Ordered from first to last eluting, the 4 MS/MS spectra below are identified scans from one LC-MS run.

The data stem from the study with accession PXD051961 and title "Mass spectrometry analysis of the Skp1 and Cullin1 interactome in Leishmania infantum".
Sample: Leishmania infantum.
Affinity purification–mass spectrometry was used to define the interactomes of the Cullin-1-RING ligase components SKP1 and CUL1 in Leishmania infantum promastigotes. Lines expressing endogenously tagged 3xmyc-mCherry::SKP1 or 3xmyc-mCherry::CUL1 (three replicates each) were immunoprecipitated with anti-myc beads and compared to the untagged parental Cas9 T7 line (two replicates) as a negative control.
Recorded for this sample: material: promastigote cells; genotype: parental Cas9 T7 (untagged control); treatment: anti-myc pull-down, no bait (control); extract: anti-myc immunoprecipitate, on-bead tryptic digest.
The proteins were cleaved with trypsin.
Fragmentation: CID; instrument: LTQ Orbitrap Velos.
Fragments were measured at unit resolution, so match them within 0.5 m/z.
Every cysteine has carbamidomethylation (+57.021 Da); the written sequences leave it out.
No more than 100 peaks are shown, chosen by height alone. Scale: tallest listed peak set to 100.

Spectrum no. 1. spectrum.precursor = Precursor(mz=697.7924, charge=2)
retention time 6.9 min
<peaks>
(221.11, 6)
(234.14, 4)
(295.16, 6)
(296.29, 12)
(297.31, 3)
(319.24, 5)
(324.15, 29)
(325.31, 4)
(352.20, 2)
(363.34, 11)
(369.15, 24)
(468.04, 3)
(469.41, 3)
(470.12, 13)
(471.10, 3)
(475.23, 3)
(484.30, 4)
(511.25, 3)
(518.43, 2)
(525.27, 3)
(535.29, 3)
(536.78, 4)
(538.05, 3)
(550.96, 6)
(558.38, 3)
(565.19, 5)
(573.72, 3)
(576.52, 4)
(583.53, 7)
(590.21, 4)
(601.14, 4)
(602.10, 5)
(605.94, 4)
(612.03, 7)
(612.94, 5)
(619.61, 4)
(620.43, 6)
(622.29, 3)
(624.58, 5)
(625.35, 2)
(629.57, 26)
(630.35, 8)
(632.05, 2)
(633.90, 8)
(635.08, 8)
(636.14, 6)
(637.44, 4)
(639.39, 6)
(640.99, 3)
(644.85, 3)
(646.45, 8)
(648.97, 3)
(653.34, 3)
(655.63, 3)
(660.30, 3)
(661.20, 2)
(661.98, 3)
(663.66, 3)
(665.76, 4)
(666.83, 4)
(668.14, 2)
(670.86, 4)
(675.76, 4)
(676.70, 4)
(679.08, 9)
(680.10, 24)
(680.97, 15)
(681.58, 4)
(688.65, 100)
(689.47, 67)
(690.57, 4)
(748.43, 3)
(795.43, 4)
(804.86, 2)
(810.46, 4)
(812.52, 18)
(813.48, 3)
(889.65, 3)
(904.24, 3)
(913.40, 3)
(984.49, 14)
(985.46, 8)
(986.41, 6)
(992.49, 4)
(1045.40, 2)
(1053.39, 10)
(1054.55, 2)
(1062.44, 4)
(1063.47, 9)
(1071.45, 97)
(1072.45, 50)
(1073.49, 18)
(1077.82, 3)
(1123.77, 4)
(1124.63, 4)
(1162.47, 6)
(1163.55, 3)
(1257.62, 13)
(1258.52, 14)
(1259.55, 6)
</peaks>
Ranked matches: {"HWSGDDNTYGSR": 0.99}
Peak assignments:
  688.65 prec-H2O++
  1071.45 y10
  1072.45 y10 iso1
  324.15 b2
  629.57 y11++
  812.52 y7 or b7
  984.49 y9
  1257.62 y11
  296.29 a2
  1053.39 y10-H2O
  985.46 y9 iso1
  319.24 y3
  913.40 b8

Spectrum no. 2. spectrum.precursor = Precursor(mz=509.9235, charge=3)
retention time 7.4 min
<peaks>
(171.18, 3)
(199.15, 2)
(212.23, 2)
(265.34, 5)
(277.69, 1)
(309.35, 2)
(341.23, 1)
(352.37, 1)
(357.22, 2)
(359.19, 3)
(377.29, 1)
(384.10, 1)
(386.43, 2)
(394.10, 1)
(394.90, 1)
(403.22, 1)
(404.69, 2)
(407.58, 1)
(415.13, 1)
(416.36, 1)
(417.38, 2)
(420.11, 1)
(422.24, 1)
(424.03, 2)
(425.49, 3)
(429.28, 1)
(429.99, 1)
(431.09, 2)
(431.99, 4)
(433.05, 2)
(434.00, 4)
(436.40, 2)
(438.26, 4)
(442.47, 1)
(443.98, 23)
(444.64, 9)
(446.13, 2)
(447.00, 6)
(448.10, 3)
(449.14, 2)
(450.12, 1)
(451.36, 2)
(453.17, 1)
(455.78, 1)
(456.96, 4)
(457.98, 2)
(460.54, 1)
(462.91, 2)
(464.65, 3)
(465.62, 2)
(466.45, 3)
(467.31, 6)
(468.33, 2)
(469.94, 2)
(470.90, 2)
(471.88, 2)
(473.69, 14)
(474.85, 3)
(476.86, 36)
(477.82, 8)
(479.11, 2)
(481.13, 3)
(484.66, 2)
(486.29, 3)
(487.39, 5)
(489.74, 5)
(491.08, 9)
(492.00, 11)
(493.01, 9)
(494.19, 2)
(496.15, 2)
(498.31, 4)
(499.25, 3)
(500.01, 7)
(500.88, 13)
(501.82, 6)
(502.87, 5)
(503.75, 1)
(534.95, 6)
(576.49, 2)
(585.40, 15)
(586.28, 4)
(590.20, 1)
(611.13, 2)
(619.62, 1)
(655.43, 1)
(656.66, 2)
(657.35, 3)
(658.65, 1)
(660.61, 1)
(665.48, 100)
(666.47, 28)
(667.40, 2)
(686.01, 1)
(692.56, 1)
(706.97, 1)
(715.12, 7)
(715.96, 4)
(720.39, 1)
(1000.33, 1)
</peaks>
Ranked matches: {"VVCTHCLETRPR": 0.99}
Peak assignments:
  665.48 y10++
  476.86 y11+++
  443.98 y10+++
  585.40 y9++
  491.08 b8-H2O++
  715.12 y11++
  534.95 y8++
  359.19 b3
  171.18 a2
  466.45 y7++
  386.43 y6++
  199.15 b2

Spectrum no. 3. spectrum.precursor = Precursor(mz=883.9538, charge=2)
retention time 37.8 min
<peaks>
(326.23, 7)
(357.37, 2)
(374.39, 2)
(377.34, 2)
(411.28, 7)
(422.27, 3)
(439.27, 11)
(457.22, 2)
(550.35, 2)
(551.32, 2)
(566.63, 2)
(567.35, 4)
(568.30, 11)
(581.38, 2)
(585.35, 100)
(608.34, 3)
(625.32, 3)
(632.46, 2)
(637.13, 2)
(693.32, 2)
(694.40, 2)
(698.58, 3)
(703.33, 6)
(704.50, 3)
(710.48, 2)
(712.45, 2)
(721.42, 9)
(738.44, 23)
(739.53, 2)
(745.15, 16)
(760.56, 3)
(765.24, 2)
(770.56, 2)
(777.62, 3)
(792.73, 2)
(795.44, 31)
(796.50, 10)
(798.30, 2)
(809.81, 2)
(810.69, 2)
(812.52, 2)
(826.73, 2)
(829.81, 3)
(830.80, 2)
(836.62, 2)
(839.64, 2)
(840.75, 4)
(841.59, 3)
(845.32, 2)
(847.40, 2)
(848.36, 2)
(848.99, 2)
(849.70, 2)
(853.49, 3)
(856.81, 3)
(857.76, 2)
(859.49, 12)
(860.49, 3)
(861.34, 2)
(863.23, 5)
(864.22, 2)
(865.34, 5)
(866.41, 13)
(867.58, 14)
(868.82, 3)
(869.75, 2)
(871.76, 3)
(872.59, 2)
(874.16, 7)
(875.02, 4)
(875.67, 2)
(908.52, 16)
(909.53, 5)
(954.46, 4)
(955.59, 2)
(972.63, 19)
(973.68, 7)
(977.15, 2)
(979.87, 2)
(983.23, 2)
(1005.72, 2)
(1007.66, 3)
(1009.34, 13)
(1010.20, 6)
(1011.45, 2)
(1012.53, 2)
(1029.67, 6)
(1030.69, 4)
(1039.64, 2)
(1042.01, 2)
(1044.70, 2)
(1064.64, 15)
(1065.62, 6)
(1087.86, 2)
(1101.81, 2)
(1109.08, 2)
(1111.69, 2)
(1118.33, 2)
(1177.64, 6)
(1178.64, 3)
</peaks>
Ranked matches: {"DYPTLLGVIGPYSDTR": 0.99}
Peak assignments:
  795.44 y7
  738.44 y6
  972.63 b9
  908.52 y8
  745.15 y14++
  1064.64 y10
  859.49 b8
  796.50 y7 iso1
  721.42 y6-NH3
  973.68 b9 iso1
  1177.64 y11
  1029.67 b10
  1065.62 y10 iso1
  909.53 y8 iso1
  1030.69 b10 iso1
  860.49 b8 iso1
  1007.66 y9
  760.56 b7
  1178.64 y11 iso1
  739.53 y6 iso1

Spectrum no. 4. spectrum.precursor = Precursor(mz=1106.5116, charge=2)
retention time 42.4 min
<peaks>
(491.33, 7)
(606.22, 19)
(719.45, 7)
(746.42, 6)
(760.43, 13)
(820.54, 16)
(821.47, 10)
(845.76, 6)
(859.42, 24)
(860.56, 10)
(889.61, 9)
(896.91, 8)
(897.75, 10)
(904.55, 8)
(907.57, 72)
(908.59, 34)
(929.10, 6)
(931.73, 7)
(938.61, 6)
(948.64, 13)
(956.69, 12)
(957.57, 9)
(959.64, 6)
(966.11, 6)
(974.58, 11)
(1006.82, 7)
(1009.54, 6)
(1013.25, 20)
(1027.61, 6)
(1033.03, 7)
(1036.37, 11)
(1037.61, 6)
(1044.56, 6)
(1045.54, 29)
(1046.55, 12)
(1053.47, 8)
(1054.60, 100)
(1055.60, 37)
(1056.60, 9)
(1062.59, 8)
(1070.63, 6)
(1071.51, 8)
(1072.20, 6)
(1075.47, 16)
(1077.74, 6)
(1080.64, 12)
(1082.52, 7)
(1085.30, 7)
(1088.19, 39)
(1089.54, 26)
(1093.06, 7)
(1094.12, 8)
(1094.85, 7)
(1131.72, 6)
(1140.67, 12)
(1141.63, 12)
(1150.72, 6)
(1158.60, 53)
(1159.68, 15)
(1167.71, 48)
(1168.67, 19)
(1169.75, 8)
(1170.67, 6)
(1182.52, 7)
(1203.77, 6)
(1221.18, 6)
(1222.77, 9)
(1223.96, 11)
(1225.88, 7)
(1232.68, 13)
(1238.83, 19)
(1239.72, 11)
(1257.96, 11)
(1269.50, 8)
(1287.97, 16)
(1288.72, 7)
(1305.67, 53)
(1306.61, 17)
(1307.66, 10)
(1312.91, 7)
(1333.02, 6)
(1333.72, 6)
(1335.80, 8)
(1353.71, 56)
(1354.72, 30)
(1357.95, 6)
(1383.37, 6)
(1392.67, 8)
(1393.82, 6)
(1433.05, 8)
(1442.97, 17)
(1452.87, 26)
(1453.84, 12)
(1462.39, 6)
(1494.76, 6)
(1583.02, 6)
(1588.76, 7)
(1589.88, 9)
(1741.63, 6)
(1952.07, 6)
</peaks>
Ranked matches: {"DALSDEEVDALFSTLDTENK": 0.99}
Peak assignments:
  1054.60 y9
  907.57 y8
  1353.71 y12
  1305.67 b12
  1158.60 b11
  1167.71 y10
  1055.60 y9 iso1
  908.59 y8 iso1
  1354.72 y12 iso1
  1045.54 b10
  1452.87 y13
  859.42 b8
  1238.83 y11
  606.22 y5
  1168.67 y10 iso1
  1306.61 b12 iso1
  820.54 y7
  1159.68 b11 iso1
  760.43 b7
  1046.55 b10 iso1
  1453.84 y13 iso1
  1140.67 b11-H2O
  1239.72 y11 iso1
  974.58 b9
  860.56 b8 iso1
  821.47 y7 iso1
  889.61 y8-H2O
  1335.80 y12-H2O
  1392.67 b13
  1588.76 b15-H2O
  719.45 y6
  491.33 y4
  1393.82 b13 iso1
  1952.07 b18
  1027.61 b10-H2O
  1150.72 y10-NH3